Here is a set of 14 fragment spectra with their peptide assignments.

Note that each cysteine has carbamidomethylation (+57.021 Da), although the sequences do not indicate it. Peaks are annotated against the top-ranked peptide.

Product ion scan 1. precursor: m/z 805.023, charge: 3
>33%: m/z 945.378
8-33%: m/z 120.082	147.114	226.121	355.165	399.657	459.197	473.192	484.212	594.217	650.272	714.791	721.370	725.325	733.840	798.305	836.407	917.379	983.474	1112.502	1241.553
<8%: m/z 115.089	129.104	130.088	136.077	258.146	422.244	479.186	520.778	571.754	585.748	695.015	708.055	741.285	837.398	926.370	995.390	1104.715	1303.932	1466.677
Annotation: 120.082 imm(F); 129.104 y1-18; 130.088 y1-17; 147.114 y1; 258.146 y2-17; 355.165 internal-PQE; 422.244 y3; 484.212 internal-PQEE; 721.370 y6; 725.325 y12-17^2; 733.840 y12^2; 836.407 y7; 983.474 y8; 1112.502 y9; 1241.553 y10; 1466.677 y12
Hits:
#1 DRHDFEFPQEEFDGNQFQK [90%]
Modifications: none
Backbone bonds with an ion: 8 of 18
Taxon: Homo sapiens
Precursor neutral mass: 2412.047 Da
Order not shown by the fragments: D1-F7, P8-Q9, G14-Q16, F17-Q18

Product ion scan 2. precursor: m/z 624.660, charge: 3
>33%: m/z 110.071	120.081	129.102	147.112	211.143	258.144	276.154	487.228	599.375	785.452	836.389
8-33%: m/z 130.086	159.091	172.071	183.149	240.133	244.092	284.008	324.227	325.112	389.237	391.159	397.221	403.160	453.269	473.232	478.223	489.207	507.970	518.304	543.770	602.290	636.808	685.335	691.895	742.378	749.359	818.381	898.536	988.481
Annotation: 110.071 imm(H); 120.081 imm(F); 129.102 y1-18; 130.086 y1-17; 147.112 y1; 159.091 imm(W); 183.149 internal-PL-28; 211.143 internal-PL; 244.092 internal-NE; 258.144 y2-18; 276.154 y2; 324.227 internal-PLI; 325.112 b3-18; 389.237 y3; 391.159 internal-NEF; 397.221 internal-LWP; 453.269 internal-PLIE; 518.304 y8^2; 599.375 y5; 691.895 y11^2; 785.452 y6; 898.536 y7
Hits:
#1 (ac)-GNEFLFSHLWPLIEK [99%]
Modifications: acetylation on the N-terminus
Backbone bonds with an ion: 8 of 14
Taxon: Homo sapiens
Precursor neutral mass: 1870.958 Da
Order not shown by the fragments: G1-F4, L5-S7, P11-L12

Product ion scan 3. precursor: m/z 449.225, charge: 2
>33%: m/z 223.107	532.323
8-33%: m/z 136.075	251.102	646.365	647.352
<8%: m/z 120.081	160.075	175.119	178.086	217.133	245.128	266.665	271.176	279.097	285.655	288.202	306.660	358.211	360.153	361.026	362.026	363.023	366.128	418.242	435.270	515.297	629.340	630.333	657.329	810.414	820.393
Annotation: 120.081 imm(F); 136.075 imm(Y); 175.119 y1; 217.133 internal-PF-28; 223.107 a2; 245.128 internal-PF; 251.102 b2; 266.665 y4^2; 271.176 y2-17; 279.097 internal-YN(deam); 288.202 y2; 358.211 internal-PFL; 360.153 internal-N(deam)PF; 366.128 b3; 418.242 y3-17; 435.270 y3; 515.297 y4-17; 532.323 y4; 647.352 y5; 810.414 y6
Hits:
#1 SYN(deam)PFLR [99%]
Modifications: deamidation on N3
Backbone bonds with an ion: 6 of 6
Taxon: Homo sapiens
Precursor neutral mass: 896.435 Da
Order not shown by the fragments: none

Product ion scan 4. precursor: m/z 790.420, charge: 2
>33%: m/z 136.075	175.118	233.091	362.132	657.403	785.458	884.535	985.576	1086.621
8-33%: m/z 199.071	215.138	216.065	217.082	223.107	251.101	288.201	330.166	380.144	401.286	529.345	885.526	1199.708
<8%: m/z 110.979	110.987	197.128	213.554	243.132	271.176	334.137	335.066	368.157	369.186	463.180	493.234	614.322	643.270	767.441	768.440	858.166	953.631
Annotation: 136.075 imm(Y); 175.118 y1; 197.128 internal-LT-18; 199.071 internal-SE-18; 215.138 internal-LT; 217.082 internal-SE; 223.107 a2; 233.091 b2-18; 243.132 internal-EL; 251.101 b2; 271.176 y2-17; 288.201 y2; 330.166 internal-SEL; 362.132 b3-18; 380.144 b3; 401.286 y3; 493.234 b4; 529.345 y4; 657.403 y5; 768.440 y6-17; 785.458 y6; 884.535 y7; 985.576 y8; 1086.621 y9; 1199.708 y10
Hits:
#1 YSELTTVQQQLIR with an M+1 precursor [90%]
Modifications: none
Backbone bonds with an ion: 11 of 12
Taxon: Homo sapiens
Precursor neutral mass: 1578.825 Da (M+1 peak)
Order not shown by the fragments: Y1-S2

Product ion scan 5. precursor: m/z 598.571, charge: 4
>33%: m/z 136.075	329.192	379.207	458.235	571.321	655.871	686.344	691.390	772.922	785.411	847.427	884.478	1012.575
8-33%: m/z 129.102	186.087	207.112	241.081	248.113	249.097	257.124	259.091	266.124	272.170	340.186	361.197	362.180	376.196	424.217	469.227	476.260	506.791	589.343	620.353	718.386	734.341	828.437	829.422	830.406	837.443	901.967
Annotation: 129.102 y1-18; 136.075 imm(Y); 186.087 internal-AN; 241.081 internal-EE-18; 248.113 b2-18; 249.097 b2-17; 257.124 internal-AAN; 259.091 internal-EE; 266.124 b2; 340.186 internal-PLE; 361.197 b3-18; 362.180 b3-17; 379.207 b3; 424.217 b7^2; 469.227 internal-PLEE; 476.260 b4; 589.343 b5; 718.386 b6; 828.437 y14-18^2; 829.422 b7-18; 830.406 b7-17; 847.427 b7
Hits:
#1 QHIPLEEYAANLKSM(ox)VQYLK [90%]
Modifications: oxidation on M15
Backbone bonds with an ion: 6 of 19
Taxon: Homo sapiens
Precursor neutral mass: 2390.255 Da
Order not shown by the fragments: Q1-H2, Y8-K20

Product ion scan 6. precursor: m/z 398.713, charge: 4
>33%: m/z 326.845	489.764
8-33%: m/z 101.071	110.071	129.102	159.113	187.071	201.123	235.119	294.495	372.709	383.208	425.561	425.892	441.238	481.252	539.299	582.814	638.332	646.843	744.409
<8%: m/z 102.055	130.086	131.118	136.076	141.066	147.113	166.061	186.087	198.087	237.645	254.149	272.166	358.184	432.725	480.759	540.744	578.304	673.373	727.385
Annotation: 101.071 imm(Q); 110.071 imm(H); 187.071 b2; 235.119 internal-PH; 294.495 y8^3; 326.845 y9^3; 372.709 y7^2; 432.725 y8-17^2; 441.238 y8^2; 480.759 y9-18^2; 481.252 y9-17^2; 489.764 y9^2; 539.299 y10^2; 582.814 y11^2; 638.332 y12-17^2; 646.843 y12^2; 673.373 y6; 727.385 y7-17; 744.409 y7
Hits:
#1 AN(deam)LQSVPHASASRPR [95%]
Modifications: deamidation on N2
Backbone bonds with an ion: 8 of 14
Taxon: Homo sapiens
Precursor neutral mass: 1590.823 Da
Order not shown by the fragments: A1-N2, S10-R15

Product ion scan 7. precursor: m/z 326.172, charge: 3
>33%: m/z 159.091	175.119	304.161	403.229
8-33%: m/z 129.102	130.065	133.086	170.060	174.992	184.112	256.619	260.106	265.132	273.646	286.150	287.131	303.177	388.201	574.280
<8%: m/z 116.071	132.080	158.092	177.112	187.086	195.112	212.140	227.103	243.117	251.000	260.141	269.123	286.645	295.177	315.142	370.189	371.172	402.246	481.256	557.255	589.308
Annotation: 158.092 y1-17; 159.091 imm(W); 175.119 y1; 243.117 b2-17; 260.106 internal-MQ; 260.141 b2; 286.150 y2-18; 286.645 y4-17^2; 287.131 y2-17; 304.161 y2; 315.142 internal-QW; 370.189 b3-18; 371.172 b3-17; 388.201 b3; 403.229 y3; 557.255 b4-17; 574.280 b4; 589.308 y4
Hits:
#1 KMQWVQ(deam)R [99%]
Modifications: deamidation on Q6
Backbone bonds with an ion: 5 of 6
Taxon: Homo sapiens
Precursor neutral mass: 975.494 Da
Order not shown by the fragments: K1-M2

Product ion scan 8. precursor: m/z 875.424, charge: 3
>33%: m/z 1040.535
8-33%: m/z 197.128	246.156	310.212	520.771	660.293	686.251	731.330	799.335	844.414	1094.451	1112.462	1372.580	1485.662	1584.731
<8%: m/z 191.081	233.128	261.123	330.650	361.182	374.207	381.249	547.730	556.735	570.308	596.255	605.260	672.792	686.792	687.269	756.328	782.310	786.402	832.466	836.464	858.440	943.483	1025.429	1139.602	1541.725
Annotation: 191.081 b1; 197.128 internal-VP; 233.128 internal-PY-28; 246.156 y2; 261.123 internal-PY; 310.212 internal-LVP; 330.650 y6^2; 361.182 y3; 374.207 internal-PYL; 381.249 internal-PVIA; 520.771 y10^2; 547.730 b9-18^2; 556.735 b9^2; 570.308 y11^2; 596.255 b10-18^2; 605.260 b10^2; 660.293 y6; 686.251 b5; 686.792 b11^2; 731.330 y7; 782.310 b6-17; 799.335 b6; 844.414 y8; 943.483 y9; 1025.429 b8; 1040.535 y10; 1094.451 b9-18; 1112.462 b9; 1139.602 y11; 1372.580 b11; 1485.662 b12; 1584.731 b13
Hits:
#1 (carb)-FNDEHIPESPYLVPVIAPSDDAR [99%]
Modifications: carbamylation on the N-terminus
Backbone bonds with an ion: 15 of 22
Taxon: Homo sapiens
Precursor neutral mass: 2623.250 Da
Order not shown by the fragments: N2-H5, P7-E8, P18-D20, A22-R23

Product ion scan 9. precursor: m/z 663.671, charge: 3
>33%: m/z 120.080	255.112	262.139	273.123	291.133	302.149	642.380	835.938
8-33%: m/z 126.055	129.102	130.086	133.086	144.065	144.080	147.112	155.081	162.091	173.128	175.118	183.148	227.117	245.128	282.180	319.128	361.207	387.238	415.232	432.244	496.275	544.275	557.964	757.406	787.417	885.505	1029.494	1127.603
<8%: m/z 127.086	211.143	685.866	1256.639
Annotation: 120.080 imm(F); 127.086 internal-PG-28; 129.102 y1-18; 130.086 y1-17; 144.065 a1; 147.112 y1; 155.081 internal-PG; 183.148 internal-PL-28; 211.143 internal-PL; 245.128 internal-FP; 262.139 y2; 282.180 internal-PLA; 291.133 a2; 302.149 internal-FPG; 319.128 b2; 361.207 y3; 415.232 internal-PGFL; 432.244 y4; 496.275 internal-PLAVD; 544.275 internal-PGFLE; 642.380 y6; 757.406 y7; 787.417 y14^2; 835.938 y15^2; 885.505 y8; 1127.603 y10; 1256.639 y11
Hits:
#1 (ac)-EFPGFLENQKDPLAVDK [99%]
Modifications: acetylation on the N-terminus
Backbone bonds with an ion: 11 of 16
Taxon: Homo sapiens
Precursor neutral mass: 1987.991 Da
Order not shown by the fragments: E1-F2, G4-L6, N8-Q9, P12-L13

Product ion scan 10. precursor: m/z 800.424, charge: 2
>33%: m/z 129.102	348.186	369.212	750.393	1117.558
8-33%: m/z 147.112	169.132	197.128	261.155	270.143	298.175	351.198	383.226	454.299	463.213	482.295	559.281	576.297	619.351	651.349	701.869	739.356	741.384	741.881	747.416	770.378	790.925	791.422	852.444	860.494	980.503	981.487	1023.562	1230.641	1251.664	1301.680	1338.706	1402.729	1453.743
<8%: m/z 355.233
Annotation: 129.102 y1-18; 147.112 y1; 169.132 a2; 197.128 b2; 261.155 y2; 270.143 internal-PTA; 298.175 b3; 348.186 y3; 351.198 b4-18; 369.212 b4; 383.226 internal-PTAI; 454.299 a5; 463.213 y4; 482.295 b5; 559.281 y9^2; 576.297 y5; 619.351 b6; 651.349 y11^2; 701.869 y12^2; 739.356 y6; 741.384 y13-18^2; 741.881 y13-17^2; 747.416 b7; 750.393 y13^2; 790.925 parent-18^2; 791.422 parent-17^2; 852.444 y7; 860.494 b8; 980.503 y8; 1023.562 b9; 1117.558 y9; 1230.641 y10; 1251.664 b11; 1301.680 y11; 1338.706 b12; 1402.729 y12
Hits:
#1 VPTAIHQLYLDSNK with an M+1 precursor [90%]
Modifications: none
Backbone bonds with an ion: 13 of 13
Taxon: Homo sapiens
Precursor neutral mass: 1598.833 Da (M+1 peak)
Order not shown by the fragments: none

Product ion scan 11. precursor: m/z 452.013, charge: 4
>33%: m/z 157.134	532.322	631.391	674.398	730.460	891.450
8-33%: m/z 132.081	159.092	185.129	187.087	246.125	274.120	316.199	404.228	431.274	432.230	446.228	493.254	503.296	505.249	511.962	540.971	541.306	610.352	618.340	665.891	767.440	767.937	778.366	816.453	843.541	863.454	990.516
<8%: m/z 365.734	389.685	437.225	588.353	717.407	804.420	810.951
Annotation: 157.134 a2; 159.092 imm(W); 185.129 b2; 246.125 internal-SW-28; 274.120 internal-SW; 316.199 y5^2; 365.734 y6^2; 431.274 y3; 511.962 y12^3; 532.322 y4; 540.971 y13^3; 541.306 y13^3 isotope; 631.391 y5; 665.891 y11-17^2; 674.398 y11^2; 730.460 y6; 767.440 y12^2; 767.937 y12^2 isotope; 810.951 y13^2; 843.541 y7
Hits:
#1 ALSWGRYQLVVTQRK [99%]
Modifications: none
Backbone bonds with an ion: 8 of 14
Taxon: Homo sapiens
Precursor neutral mass: 1804.023 Da
Order not shown by the fragments: A1-L2, G5-Q8, Q13-K15

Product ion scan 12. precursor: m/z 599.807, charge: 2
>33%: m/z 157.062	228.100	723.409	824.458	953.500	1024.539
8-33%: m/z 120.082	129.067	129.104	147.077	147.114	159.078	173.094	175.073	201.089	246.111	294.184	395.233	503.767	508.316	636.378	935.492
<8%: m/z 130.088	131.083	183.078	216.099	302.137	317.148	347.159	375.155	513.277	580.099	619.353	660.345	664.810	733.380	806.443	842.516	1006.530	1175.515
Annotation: 120.082 imm(F); 129.104 y1-18; 130.088 y1-17; 131.083 internal-SA-28; 147.077 a2; 147.114 y1; 157.062 b2-18; 159.078 internal-SA; 173.094 internal-AQ(deam)-28; 175.073 b2; 201.089 internal-AQ(deam); 216.099 internal-SQ; 228.100 b3-18; 246.111 b3; 294.184 y2; 302.137 internal-AQ(deam)T; 317.148 internal-TSQ; 347.159 a4; 375.155 b4; 395.233 y3; 503.767 y9-18^2; 508.316 y4; 619.353 y5-17; 636.378 y5; 723.409 y6; 806.443 y7-18; 824.458 y7; 935.492 y8-18; 953.500 y8; 1006.530 y9-18; 1024.539 y9
Hits:
#1 SSAQ(deam)TSQLTFK [99%]
Modifications: deamidation on Q4
Backbone bonds with an ion: 9 of 10
Taxon: Homo sapiens
Precursor neutral mass: 1197.599 Da
Order not shown by the fragments: none

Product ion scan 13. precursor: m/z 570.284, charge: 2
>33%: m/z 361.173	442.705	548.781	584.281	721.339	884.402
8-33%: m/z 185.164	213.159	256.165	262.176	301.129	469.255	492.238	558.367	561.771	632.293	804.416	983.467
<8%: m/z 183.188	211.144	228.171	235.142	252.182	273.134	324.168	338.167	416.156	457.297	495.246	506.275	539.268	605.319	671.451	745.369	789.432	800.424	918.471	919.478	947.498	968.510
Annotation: 228.171 a2; 256.165 b2; 273.134 internal-YH-28; 301.129 internal-YH; 361.173 y5^2; 416.156 internal-YHD; 442.705 y6^2; 469.255 y3; 492.238 y7^2; 561.771 parent-17^2; 584.281 y4; 721.339 y5; 884.402 y6; 983.467 y7
Hits:
#1 (carb)-LVYHDFFR [99%]
Modifications: carbamylation on the N-terminus
Backbone bonds with an ion: 5 of 7
Taxon: Homo sapiens
Precursor neutral mass: 1138.553 Da
Order not shown by the fragments: F6-R8

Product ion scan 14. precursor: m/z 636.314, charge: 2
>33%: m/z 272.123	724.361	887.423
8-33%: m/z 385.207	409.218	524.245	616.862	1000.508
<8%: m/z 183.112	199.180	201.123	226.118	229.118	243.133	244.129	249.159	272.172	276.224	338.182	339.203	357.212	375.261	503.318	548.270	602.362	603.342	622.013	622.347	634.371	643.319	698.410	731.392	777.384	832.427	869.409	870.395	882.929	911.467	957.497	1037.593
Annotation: 183.112 internal-SI-18; 201.123 internal-SI; 229.118 internal-ID; 244.129 a2; 272.123 b2; 338.182 y2; 357.212 a3; 385.207 b3; 409.218 y3; 524.245 y4; 548.270 b4; 724.361 y6; 869.409 y7-18; 870.395 y7-17; 887.423 y7; 1000.508 y8
Hits:
#1 (carb)-DLLYSIDAYR [99%]
Modifications: carbamylation on the N-terminus
Backbone bonds with an ion: 6 of 9
Taxon: Homo sapiens
Precursor neutral mass: 1270.613 Da
Order not shown by the fragments: D1-L2, S5-I6, Y9-R10

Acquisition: The sample is from Homo sapiens. Enzyme used for proteolysis: trypsin. Fragmentation technique: HCD.